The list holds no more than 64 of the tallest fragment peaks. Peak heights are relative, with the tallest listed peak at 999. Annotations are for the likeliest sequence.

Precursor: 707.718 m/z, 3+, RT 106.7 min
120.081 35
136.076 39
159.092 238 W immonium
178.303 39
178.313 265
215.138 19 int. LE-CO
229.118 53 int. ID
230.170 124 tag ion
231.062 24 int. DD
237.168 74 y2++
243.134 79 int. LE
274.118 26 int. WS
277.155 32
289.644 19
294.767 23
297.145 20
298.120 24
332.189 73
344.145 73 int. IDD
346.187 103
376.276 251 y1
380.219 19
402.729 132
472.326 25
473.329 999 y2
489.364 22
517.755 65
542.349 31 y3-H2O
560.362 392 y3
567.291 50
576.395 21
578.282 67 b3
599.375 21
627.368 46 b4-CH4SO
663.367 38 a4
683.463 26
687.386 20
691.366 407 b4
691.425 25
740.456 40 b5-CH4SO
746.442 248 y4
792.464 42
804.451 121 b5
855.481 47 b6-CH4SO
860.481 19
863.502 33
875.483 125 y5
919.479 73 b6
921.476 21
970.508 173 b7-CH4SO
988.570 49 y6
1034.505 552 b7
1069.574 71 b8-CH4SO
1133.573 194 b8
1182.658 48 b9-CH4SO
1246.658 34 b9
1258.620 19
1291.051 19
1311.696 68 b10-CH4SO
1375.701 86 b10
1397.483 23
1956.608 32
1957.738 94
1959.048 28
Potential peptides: {"(+229.16)-M(+15.99)SNIIDDVLEWSPK(+229.16)": "99%"}
PTMs: a TMT 6/10/11-plex tag on the N-terminus, oxidation on M1 and a TMT 6/10/11-plex tag on K14 | Calculated mass: 2120.1229 Da

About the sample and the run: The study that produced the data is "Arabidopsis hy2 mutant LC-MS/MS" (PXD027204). The sample analysed here came from Arabidopsis thaliana. Experimental condition: strain: Col-4; material: seedlings; genotype: wild type; medium: half-strength Murashige and Skoog, 1% sucrose, agar; fraction: 5. Protease used: trypsin. The instrument was Orbitrap Fusion Lumos, and the fragmentation method was HCD.